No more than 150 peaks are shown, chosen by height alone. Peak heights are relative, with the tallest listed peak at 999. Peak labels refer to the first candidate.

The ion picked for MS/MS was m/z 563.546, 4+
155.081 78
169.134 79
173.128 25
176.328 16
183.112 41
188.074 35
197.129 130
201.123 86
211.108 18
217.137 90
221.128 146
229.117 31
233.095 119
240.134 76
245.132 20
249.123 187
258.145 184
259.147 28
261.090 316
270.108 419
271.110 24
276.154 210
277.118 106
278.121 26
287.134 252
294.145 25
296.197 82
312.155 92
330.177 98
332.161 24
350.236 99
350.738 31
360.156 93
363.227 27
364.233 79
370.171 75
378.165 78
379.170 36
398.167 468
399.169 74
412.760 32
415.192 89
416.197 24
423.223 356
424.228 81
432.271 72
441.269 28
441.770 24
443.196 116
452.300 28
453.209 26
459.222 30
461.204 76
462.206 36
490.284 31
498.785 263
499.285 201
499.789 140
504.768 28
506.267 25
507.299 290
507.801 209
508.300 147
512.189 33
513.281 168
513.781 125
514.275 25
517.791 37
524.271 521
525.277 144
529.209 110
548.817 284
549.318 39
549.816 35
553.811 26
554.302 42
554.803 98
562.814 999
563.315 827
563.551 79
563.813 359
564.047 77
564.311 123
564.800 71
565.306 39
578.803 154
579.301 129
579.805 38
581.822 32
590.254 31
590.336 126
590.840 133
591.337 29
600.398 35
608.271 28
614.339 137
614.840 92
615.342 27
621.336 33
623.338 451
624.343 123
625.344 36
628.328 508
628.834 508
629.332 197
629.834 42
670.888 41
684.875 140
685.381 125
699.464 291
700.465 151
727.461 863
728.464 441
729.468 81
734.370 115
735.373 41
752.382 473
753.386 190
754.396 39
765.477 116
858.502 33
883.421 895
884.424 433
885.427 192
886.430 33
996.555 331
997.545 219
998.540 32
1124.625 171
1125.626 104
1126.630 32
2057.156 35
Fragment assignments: 276.154: y2, 423.223: y3, 524.271: y4, 623.338: y5, 752.382: y6, 883.421: y7, 432.271: b3, 727.461: b6, 364.233: b6²⁺, 412.760: b7²⁺, 441.269: b8²⁺, 996.555: b9, 498.785: b9²⁺, 1124.625: b10, 628.328: b11²⁺, 684.875: b12²⁺, 258.145: y2-H2O, 734.370: y6-H2O, 553.811: b10-H2O²⁺, 554.302: b10-NH3²⁺, 699.464: a6, 155.081: internal-PG, 169.134: internal-PV-CO, 173.128: internal-VT-CO, 183.112: internal-VT-H2O, 197.129: internal-PV, 201.123: internal-VT, 211.108: internal-EV-H2O, 217.137: internal-MI-CO, 221.128: internal-TF-CO, 229.117: internal-EV, 233.095: internal-ME-CO, 245.132: internal-MI, 249.123: internal-TF, 261.090: internal-ME, 270.108: internal-PGD, 277.118: internal-FE, 296.197: internal-PVV, 360.156: internal-MEV, 378.165: internal-TFE, 398.167: internal-PGDQ, 452.300: internal-RPVV, 461.204: internal-MEVT, 529.209: internal-PGDQM, 259.147: y2-H2O M+1, 271.110: internal-PGD M+1, 278.121: internal-FE M+1, 379.170: internal-TFE M+1, 399.169: internal-PGDQ M+1, 424.228: y3 M+1, 441.770: b8²⁺ M+1, 462.206: internal-MEVT M+1, 499.285: b9²⁺ M+1, 499.789: b9²⁺ M+2, 525.277: y4 M+1, 624.343: y5 M+1, 625.344: y5 M+2, 628.834: b11²⁺ M+1, 629.332: b11²⁺ M+2, 629.834: b11²⁺ M+3, 685.381: b12²⁺ M+1, 700.465: a6 M+1, 728.464: b6 M+1, 729.468: b6 M+2, 735.373: y6-H2O M+1, 753.386: y6 M+1, 754.396: y6 M+2, 884.424: y7 M+1, 885.427: y7 M+2, 886.430: y7 M+3, 1125.626: b10 M+1, 1126.630: b10 M+2
First choice: FKRPVVPGDQMIMEVTFEK
Reliability: confident
Modifications: none
Formula: C102H163N25O28S2
Matched intensity: 65%
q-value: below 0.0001
Observed mass: 2250.155 Da

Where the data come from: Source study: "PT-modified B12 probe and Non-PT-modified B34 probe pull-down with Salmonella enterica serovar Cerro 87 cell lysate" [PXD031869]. The sample was sourced from Salmonella enterica subsp. enterica serovar Cerro. Pull-down of proteins from Salmonella enterica serovar Cerro 87 lysate using biotinylated DNA probes with or without phosphorothioate (PT) modification. The design compares proteins bound to the PT-modified probe (B12) with those bound to the non-PT probe (B34), which has the same sequence. Recorded for this sample: strain: Cerro 87; material: cell lysate pull-down; medium: LB; treatment: PT-modified DNA probe B12 pull-down. Proteins were proteolysed with trypsin. Which instrument? Q Exactive.